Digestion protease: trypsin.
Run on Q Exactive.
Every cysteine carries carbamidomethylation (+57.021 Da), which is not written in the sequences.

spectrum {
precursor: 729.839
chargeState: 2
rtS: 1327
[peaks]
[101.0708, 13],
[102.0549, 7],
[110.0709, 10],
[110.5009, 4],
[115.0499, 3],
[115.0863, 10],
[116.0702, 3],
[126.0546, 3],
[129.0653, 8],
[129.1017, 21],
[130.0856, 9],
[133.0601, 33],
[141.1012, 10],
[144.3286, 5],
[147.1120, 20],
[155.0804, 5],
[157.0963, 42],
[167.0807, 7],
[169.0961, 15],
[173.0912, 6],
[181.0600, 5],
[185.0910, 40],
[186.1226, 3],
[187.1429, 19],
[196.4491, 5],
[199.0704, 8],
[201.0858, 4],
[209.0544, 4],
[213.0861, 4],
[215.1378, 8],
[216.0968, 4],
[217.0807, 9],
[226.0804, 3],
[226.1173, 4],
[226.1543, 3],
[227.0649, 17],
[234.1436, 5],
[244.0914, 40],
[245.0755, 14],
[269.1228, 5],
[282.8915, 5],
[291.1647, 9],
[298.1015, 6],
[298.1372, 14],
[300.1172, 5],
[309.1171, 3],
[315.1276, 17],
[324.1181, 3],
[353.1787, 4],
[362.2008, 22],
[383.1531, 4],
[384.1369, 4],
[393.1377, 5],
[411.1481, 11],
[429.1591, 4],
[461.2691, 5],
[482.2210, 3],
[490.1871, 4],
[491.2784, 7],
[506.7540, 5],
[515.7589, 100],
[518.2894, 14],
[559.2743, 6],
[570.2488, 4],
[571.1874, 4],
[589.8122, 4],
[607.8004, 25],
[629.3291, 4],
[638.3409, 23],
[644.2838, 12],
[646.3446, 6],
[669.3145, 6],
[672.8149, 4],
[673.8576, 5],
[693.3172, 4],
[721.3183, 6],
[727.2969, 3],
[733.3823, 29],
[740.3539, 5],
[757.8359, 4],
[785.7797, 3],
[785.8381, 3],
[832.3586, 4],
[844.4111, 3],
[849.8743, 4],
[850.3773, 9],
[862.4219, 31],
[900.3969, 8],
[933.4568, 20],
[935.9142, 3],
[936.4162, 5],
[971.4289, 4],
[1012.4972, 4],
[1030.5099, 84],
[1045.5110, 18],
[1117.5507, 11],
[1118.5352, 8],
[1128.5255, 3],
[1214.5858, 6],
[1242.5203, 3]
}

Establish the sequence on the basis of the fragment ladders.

The neutral mass is 1457.663 Da for the 2+ precursor at m/z 729.839.

y fragments, read from the C-terminus, starting with one water and one proton (19.018):
y1 147.1120: +128.0942 = K
y2 234.1436: +87.0316 = S
y3 291.1647: +57.0211 = G
y4 362.2008: +71.0361 = A
y5 461.2691: +99.0683 = V
y6 518.2894: +57.0203 = G
y7 646.3446: +128.0552 = Q
y8 733.3823: +87.0377 = S
y9 862.4219: +129.0396 = E
y10 933.4568: +71.0349 = A
y11 1030.5099: +97.0531 = P
y12 1117.5507: +87.0408 = S
y13 1214.5858: +97.0351 = P
From: last y ion; to: whole peptide (MH+); difference: 244.08 = a gap, perhaps D + E, or M(+15.99) + P

b ladder (N-terminus first), start = proton (1.007):
b2 245.0755: +244.0682 = a gap, perhaps D + E, or M(+15.99) + P
b4 429.1591: +184.0836 = a gap, perhaps P + S

Reading, N- to C-terminus: (244.0682 Da)PSPAESQGVAGSK (unresolved stretches are given as masses).

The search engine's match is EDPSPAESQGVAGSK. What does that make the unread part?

244.0682 = ED (calculated 244.070)
The whole peptide comes to 1457.663 Da, against 1457.663 measured.

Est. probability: 0.99
Fragment matches:
mz,ion
101.0708,immonium Q
102.0549,a1+
129.0653,internal-AG
129.1017,y1-H2O+
130.0856,y1-NH3+
141.1012,internal-PA-CO
147.1120,y1+
157.0963,internal-GV
167.0807,internal-PS-H2O
169.0961,internal-PA
173.0912,internal-AE-CO
185.0910,internal-PS
201.0858,internal-AE
213.0861,internal-DP
216.0968,internal-SQ
217.0807,a2+
227.0649,b2-H2O+
234.1436,y2+
245.0755,b2+
291.1647,y3+
298.1372,internal-PAE
300.1172,internal-DPS
324.1181,b3-H2O+
353.1787,internal-PSPA
362.2008,y4+
411.1481,b4-H2O+
429.1591,b4+
461.2691,y5+
482.2210,internal-PSPAE
506.7540,y11-H2O++
515.7589,y11++
518.2894,y6+
559.2743,y12++
570.2488,internal-PAESQG
607.8004,y13++
646.3446,y7+
721.3183,parent-NH3++
733.3823,y8+
844.4111,y9-H2O+
862.4219,y9+
933.4568,y10+
1012.4972,y11-H2O+
1030.5099,y11+
1117.5507,y12+
1214.5858,y13+